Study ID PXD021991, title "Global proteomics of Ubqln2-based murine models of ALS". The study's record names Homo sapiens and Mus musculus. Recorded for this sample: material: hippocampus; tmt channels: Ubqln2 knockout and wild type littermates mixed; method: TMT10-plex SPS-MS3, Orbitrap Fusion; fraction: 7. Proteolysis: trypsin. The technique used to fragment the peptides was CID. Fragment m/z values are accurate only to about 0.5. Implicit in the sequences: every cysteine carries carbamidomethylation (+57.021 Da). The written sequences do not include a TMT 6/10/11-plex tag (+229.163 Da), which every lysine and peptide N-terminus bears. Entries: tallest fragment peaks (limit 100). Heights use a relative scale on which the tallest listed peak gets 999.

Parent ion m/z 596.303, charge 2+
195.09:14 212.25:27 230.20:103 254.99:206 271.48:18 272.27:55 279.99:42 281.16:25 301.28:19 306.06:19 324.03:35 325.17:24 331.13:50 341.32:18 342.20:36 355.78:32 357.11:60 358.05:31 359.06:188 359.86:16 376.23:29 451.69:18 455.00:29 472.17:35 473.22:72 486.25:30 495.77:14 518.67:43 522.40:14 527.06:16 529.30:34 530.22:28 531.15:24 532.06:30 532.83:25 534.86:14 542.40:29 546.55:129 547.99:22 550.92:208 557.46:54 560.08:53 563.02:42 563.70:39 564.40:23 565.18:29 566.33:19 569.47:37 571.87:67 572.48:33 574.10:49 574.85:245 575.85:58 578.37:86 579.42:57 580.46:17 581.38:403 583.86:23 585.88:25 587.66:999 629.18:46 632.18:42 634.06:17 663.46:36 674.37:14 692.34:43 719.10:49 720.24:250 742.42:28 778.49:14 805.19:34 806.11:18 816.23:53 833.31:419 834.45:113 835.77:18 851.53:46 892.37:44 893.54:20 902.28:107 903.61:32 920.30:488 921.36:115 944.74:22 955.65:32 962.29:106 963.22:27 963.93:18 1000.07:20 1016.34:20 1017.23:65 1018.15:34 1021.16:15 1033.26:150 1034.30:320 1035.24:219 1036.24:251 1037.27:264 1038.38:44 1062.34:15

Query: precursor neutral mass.
From (m/z − 1.00728) × 2 we get 1190.591 Da.

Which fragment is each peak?
472.17 [y4] | 632.18 [y5] | 833.31 [y7] | 473.22 [b2] | 720.24 [b4] | 920.30 [b6] | 254.99 [y2-NH3] | 902.28 [b6-H2O] | 331.13 [a1] | 892.37 [a6] | 359.06 [y3 or b1] | 587.66 [prec-H2O++] | 834.45 [y7 13C] | 921.36 [b6 13C]

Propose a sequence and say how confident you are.
ENSCLSPR, 0.99

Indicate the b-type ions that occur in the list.
b2, b4 and b6.

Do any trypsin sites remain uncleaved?
None were missed.

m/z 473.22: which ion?
What appears at m/z 473.22 is b2, namely the first 2 residues (EN), charge 1+.